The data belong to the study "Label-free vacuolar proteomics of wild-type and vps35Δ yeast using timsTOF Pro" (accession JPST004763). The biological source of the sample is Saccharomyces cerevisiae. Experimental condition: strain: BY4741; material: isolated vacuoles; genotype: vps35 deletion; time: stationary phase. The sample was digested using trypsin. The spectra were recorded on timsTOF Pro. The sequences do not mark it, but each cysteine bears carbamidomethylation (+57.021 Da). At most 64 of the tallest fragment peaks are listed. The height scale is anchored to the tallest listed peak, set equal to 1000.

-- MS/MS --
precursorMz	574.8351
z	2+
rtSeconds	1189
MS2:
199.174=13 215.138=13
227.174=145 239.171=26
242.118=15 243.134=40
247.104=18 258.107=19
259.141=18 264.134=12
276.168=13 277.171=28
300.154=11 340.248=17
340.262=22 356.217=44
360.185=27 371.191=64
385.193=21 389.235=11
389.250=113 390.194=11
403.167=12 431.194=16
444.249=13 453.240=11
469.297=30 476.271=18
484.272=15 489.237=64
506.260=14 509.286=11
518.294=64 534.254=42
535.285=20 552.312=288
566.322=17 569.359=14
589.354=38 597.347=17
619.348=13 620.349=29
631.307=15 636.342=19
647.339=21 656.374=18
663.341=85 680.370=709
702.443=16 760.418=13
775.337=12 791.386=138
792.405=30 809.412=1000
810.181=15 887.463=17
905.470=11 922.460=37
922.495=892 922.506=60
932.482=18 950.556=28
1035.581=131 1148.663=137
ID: LLIEQYLTR (prob. 99%)
Molecular formula: C53H89N13O15; Theoretical neutral mass: 1147.6601 Da; Share of listed intensity explained: 82%; Cleavages seen: 7 of 8; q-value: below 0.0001; Taxon: Saccharomyces cerevisiae; Precursor neutral mass: 1147.656 Da; Residues whose order the peaks leave open: T8-R9
Peaks accounted for: internal LT at 215.138, b2 at 227.174, internal IE at 243.134, internal EQ at 258.107, y2-NH3 at 259.141, y2 at 276.168, b3 at 340.262, internal LIE at 356.217, internal IEQ at 371.191, y3 at 389.250, y7-NH3 2+ at 453.240, b4 at 469.297, internal LIEQ at 484.272, internal QYLT at 506.260, y8-H2O 2+ at 509.286, y8 2+ at 518.294, internal IEQY at 534.254, y4-NH3 at 535.285, y4 at 552.312, precursor-NH3 2+ at 566.322, y5-NH3 at 663.341, y5 at 680.370, b6 at 760.418, y6 at 809.412, y7-NH3 at 905.470, y7 at 922.495, y8 at 1035.581, precursor at 1148.663